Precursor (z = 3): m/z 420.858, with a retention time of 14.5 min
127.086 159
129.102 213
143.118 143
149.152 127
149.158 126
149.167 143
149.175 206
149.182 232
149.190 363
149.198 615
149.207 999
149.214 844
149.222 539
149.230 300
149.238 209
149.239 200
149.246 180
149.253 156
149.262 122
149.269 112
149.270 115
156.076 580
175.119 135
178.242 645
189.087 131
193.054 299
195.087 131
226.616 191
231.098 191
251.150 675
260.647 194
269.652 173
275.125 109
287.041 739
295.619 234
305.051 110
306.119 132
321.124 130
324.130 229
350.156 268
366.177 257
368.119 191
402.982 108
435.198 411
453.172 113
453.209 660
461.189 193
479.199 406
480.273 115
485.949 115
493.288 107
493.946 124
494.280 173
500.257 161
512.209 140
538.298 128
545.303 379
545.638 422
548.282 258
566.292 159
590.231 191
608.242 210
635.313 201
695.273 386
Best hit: LHDSISEEGHH
Match probability: 99%
Modifications: none
Molecular formula: C52H77N17O20
Theoretical neutral mass: 1259.5531 Da
Share of listed intensity explained: 35%
Bond coverage: 8 of 10
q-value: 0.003
From protein: Calcium/calmodulin-dependent protein kinase type II subunit alpha (CAMK2A, Q9UQM7)
Cleavage: one end was not made by the enzyme
Order not shown by the fragments: L1-H2, G9-H10
Labelled peaks:
* 156.08 = y1+
* 231.10 = y4-H2O++
* 251.15 = b2+
* 275.13 = y2-H2O+
* 295.62 = y5-H2O++
* 306.12 = int. EGH-H2O
* 324.13 = int. EGH
* 350.16 = y3+
* 366.18 = b3+
* 435.20 = b4-H2O+
* 453.17 = int. EEGH
* 453.21 = b4+
* 461.19 = y4-H2O+
* 479.20 = y4+
* 538.30 = a5+
* 548.28 = b5-H2O+
* 566.29 = b5+
* 590.23 = y5-H2O+
* 608.24 = y5+
* 635.31 = b6-H2O+
* 695.27 = y6+

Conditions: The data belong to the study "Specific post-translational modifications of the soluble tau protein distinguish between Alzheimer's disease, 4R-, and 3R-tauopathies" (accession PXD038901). The sample originates from Homo sapiens. Conditions of this sample: material: post mortem brain cortex. Protease used: trypsin. The measurements used Orbitrap Fusion Lumos as the mass spectrometer and HCD for fragmentation.